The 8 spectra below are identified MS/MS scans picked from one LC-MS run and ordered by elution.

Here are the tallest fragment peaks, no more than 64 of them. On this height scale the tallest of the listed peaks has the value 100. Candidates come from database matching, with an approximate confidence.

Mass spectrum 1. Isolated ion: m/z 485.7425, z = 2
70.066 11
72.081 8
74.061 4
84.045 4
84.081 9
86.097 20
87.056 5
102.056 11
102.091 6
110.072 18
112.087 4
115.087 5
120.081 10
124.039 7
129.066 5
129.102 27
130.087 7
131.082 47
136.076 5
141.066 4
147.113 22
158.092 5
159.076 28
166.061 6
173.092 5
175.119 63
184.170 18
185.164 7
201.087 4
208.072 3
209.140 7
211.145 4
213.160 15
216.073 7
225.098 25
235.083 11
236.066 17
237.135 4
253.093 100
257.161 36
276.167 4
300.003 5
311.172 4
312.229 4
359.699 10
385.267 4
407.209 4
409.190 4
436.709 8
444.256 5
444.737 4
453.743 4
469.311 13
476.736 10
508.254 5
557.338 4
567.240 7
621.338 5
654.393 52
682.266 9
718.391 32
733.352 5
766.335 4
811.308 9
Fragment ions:
70.066: immonium P
72.081: immonium V
86.097: immonium L/I
110.072: immonium H
112.087: immonium R-NH3
158.092: y1-NH3
175.119: y1
185.164: int(LV-CO)
211.145: int(PL)
213.160: int(LV)
225.098: a2
235.083: b2-H2O
253.093: b2
311.172: y5 2+
359.699: y6 2+
409.190: y3
444.256: y4-CH4SO
453.743: precursor-CH4SO 2+
476.736: precursor-H2O 2+
508.254: y4
557.338: y5-CH4SO
621.338: y5
654.393: y6-CH4SO
718.391: y6
Putative peptide: DHPLVSM(ox)R
Match confidence: confident, 99%
Alternatives: -
Formula: C40H67N13O13S

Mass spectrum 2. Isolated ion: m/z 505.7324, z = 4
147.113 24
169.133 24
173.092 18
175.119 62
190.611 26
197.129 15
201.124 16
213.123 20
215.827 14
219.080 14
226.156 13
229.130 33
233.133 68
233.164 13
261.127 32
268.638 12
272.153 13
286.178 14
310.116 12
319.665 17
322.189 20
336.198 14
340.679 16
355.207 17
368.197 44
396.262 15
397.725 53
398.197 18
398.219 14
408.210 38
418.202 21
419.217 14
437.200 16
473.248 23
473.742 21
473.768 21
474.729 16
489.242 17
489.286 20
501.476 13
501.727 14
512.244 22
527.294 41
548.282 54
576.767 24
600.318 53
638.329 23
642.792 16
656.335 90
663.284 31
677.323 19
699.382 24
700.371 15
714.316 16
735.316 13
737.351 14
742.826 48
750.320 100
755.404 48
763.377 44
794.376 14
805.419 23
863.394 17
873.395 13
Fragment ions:
175.119: y1
268.638: b5 2+
340.679: y5 2+
408.210: b4
501.476: precursor-NH3 4+
501.727: precursor-NH3 4+ isotope
512.244: y8 2+
576.767: y9 2+
714.316: y12 2+
737.351: b8
742.826: y13 2+
Putative peptide: GRGHQGGSMEVEDRYEGR
Match confidence: confident, 99%
Alternatives: -
Formula: C80H126N30O30S
Apparently also in the isolation window: KPVAM(ox)GYVETAHAK, charge 3, m/z 506.60; its peaks: y1 147.113, b2 226.156, y3 355.207, b4 396.262, y5 527.294, b6 600.318, y6 656.335, y7 755.404, b7 763.377

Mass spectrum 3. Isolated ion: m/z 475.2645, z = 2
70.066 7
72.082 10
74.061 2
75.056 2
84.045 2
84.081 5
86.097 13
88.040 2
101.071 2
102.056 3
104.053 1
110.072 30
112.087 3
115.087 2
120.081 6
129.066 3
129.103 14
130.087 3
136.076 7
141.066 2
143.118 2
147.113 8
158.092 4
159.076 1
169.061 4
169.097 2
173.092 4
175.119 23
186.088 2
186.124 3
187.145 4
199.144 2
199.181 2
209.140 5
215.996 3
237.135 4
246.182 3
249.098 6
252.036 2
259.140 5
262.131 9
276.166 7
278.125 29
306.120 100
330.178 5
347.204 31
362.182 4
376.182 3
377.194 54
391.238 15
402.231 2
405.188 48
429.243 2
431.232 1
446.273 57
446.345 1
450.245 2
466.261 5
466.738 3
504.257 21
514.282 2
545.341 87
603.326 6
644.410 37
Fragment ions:
72.082: immonium V
74.061: immonium T
84.045: a1
101.071: immonium Q
110.072: immonium H
112.087: immonium R-NH3
141.066: a2
158.092: y1-NH3
169.061: b2
173.092: int(AT)
175.119: y1
199.144: int(VV)
209.140: int(HV-CO)
237.135: int(HV)
259.140: y2-NH3
276.166: y2
278.125: a3
306.120: b3
330.178: y3-NH3
347.204: y3
377.194: a4
391.238: y7 2+
405.188: b4
429.243: y4-NH3
446.273: y4
466.261: precursor-H2O 2+
504.257: b5
545.341: y5
603.326: b6
644.410: y6
Putative peptide: (pyro)-QGHVVVATR
Match confidence: confident, 99%
Alternatives: -
Formula: C41H68N14O12

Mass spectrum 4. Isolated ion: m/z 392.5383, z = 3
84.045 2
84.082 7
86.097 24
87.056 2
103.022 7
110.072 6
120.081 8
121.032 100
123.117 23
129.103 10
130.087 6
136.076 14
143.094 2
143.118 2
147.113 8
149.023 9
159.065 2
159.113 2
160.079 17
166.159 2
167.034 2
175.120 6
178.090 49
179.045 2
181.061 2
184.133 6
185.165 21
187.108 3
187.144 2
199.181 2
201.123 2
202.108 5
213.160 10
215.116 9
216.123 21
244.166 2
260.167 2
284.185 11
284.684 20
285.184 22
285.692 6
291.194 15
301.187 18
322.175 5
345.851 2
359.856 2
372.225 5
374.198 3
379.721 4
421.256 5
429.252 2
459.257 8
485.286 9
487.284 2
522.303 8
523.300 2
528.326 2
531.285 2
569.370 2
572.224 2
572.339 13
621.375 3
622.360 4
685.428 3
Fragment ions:
87.056: a1
110.072: immonium H
120.081: immonium F
175.120: y1
379.721: y6 2+
421.256: y3
429.252: y7 2+
522.303: y4
531.285: y9 2+
621.375: y5
Putative peptide: NM(ox)GVHVTFVR
Match confidence: probable, 90%
Alternatives: -
Formula: C51H82N16O14S

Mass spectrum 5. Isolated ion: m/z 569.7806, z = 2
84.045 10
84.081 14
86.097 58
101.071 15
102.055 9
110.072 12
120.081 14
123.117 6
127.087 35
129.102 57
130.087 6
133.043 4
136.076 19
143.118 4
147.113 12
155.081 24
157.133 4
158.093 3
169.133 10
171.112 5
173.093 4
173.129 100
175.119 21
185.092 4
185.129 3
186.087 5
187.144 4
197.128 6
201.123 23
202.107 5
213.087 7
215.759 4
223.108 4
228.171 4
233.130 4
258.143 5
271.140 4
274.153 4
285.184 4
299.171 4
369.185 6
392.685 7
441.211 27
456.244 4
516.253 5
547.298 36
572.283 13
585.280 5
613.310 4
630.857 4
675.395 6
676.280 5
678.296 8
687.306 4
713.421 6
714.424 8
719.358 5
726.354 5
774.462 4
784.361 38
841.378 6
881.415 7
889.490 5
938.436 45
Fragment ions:
120.081: immonium F
127.087: int(GP-CO)
136.076: immonium Y
155.081: int(GP)
158.093: y1-NH3
173.129: a2
175.119: y1
185.092: int(PD-CO)
201.123: b2
213.087: int(PD)
258.143: b3
392.685: y6 2+
441.211: y7 2+
572.283: y4
687.306: y5
784.361: y6
881.415: y7
938.436: y8
Putative peptide: TVGPPDSFYR
Match confidence: confident, 99%
Alternatives: -
Formula: C52H75N13O16

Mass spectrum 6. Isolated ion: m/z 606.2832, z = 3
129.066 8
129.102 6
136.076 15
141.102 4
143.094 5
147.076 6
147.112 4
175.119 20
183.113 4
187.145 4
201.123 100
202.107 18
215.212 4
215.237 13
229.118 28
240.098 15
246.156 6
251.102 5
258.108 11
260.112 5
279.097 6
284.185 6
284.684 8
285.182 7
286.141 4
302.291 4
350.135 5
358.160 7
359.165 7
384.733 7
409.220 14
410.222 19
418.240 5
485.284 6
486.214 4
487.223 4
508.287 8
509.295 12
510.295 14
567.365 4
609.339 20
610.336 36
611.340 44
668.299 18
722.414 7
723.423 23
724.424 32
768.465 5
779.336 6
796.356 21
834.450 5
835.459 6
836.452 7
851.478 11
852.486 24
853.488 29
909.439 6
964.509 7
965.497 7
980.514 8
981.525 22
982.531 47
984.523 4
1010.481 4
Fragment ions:
136.076: immonium Y
175.119: y1
286.141: b3
668.299: y5
779.336: y6-NH3
796.356: y6
909.439: y7
1010.481: y8
Putative peptide: DGIDYAATTIQSNYER
Match confidence: probable, 90%
Alternatives: -
Formula: C77H117N21O30

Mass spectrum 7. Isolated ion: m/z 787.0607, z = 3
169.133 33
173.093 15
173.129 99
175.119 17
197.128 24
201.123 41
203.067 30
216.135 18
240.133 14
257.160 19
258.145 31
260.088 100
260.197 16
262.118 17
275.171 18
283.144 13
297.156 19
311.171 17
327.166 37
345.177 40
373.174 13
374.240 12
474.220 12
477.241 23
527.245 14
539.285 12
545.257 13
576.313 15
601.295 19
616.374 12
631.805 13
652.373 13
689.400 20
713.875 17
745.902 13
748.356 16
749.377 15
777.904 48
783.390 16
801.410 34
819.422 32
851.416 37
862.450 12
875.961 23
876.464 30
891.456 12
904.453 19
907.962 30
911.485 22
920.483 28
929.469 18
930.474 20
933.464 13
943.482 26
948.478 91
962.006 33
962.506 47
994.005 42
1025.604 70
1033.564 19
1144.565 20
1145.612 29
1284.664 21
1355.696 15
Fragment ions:
203.067: b2
260.088: b3
260.197: y2
345.177: a4
373.174: b4
474.220: b5
527.245: b6-H2O
545.257: b6
713.875: y14 2+
745.902: y16-CH4SO 2+
777.904: y16 2+
819.422: y17-CH4SO 2+
851.416: y17 2+
875.961: y18-CH4SO 2+
876.464: y18-CH4SO 2+ isotope
907.962: y18 2+
911.485: y19-CH4SO 2+
943.482: y19 2+
962.006: y20-CH4SO 2+
962.506: y20-CH4SO 2+ isotope
994.005: y20 2+
1033.564: y9
1284.664: y12
1355.696: y13
Putative peptide: SDGITALM(ox)GAAAGGHGEVVEM(ox)LLK
Match confidence: confident, 99%
Alternatives: -
Formula: C99H167N27O35S2
Apparently also in the isolation window: TVEDRVTFPVNFNIQHNFEVSSQSKPAQIELVQK, charge 5, m/z 786.61; its peaks: b2 201.123, y2 275.171, y3 374.240, b5 601.295, b7 801.410, b8 948.478, y9 1025.604

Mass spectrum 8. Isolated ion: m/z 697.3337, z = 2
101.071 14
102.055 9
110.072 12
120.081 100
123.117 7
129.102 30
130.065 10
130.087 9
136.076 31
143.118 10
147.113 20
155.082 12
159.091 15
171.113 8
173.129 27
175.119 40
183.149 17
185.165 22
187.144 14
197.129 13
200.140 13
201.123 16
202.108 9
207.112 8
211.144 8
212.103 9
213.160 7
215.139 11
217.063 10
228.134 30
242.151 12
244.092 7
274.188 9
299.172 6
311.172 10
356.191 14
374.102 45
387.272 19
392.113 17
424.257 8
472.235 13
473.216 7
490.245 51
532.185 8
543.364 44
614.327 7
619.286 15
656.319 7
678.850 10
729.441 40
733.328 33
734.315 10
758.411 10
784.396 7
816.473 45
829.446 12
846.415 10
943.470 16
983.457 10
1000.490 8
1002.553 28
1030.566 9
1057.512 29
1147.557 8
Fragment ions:
102.055: a1
159.091: immonium W
175.119: y1
274.188: y2
374.102: b3-H2O
387.272: y3
392.113: b3
543.364: y5
729.441: y6
816.473: y7
1002.553: y8
Putative peptide: EDM(ox)WSWGVLVR
Match confidence: confident, 99%
Alternatives: -
Formula: C63H92N16O18S
Apparently also in the isolation window: GAINITLNSFGGPLNEPSMR, charge 3, m/z 696.69; its peaks: b3 242.151, b4 356.191, y4 490.245, y5 619.286, y6 733.328, y7 846.415, y8 943.470, y9 1000.490, y10 1057.512

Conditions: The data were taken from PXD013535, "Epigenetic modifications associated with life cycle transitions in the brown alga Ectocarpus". Source organism: Ectocarpus siliculosus. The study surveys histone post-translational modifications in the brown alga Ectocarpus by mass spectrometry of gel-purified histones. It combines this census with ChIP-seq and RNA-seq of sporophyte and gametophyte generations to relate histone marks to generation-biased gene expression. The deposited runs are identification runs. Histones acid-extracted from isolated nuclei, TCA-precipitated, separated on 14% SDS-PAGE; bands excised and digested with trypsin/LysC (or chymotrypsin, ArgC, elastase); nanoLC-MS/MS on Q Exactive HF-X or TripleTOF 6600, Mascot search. Recorded for this sample: strain: Ec32; material: histones from isolated nuclei; extract: acid-extracted histones, SDS-PAGE gel band, protease digest. Proteins were cut into peptides with trypsin. Precursors were fragmented using HCD; instrument: Q Exactive HF-X.